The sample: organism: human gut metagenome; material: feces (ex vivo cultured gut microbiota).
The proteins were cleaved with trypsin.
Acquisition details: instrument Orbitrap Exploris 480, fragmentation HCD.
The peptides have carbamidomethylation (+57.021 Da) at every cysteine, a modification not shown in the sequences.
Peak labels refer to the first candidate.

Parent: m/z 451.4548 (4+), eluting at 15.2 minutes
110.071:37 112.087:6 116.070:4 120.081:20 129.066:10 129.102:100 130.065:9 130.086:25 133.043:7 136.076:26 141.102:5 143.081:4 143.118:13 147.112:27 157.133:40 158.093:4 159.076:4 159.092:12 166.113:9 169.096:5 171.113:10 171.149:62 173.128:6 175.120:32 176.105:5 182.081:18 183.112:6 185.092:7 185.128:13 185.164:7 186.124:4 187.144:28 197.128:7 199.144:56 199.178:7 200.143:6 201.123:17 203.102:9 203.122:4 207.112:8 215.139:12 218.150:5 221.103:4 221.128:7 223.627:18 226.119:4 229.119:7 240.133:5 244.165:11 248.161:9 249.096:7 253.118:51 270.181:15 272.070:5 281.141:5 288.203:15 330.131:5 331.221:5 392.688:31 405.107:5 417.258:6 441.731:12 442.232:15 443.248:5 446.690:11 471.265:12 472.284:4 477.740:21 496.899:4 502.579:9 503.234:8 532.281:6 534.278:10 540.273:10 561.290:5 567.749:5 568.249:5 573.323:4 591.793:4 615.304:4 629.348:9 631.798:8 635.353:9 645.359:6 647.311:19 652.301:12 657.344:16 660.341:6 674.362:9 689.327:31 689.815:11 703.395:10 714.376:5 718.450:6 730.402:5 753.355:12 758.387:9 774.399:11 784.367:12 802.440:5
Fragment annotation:
mz,ion
175.120,y1
417.258,y3
532.281,y4
647.311,y5
784.367,y6
392.688,y6++
477.740,y8++
534.278,y9++
591.793,y10++
203.102,b2
158.093,y1-NH3
185.092,b2-H2O
110.071,Imm-H
112.087,Imm-R-NH3
133.043,Imm-C(cam)
Hits: {"TTECEDLGIHDDKNR": "very high"}
Formula: C71H115N23O30S
Calculated mass: 1801.7901 Da
Precursor mass error: +0.0 ppm
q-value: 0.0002
Stretches of unproven order: E3-E5, G8-I9, K13-N14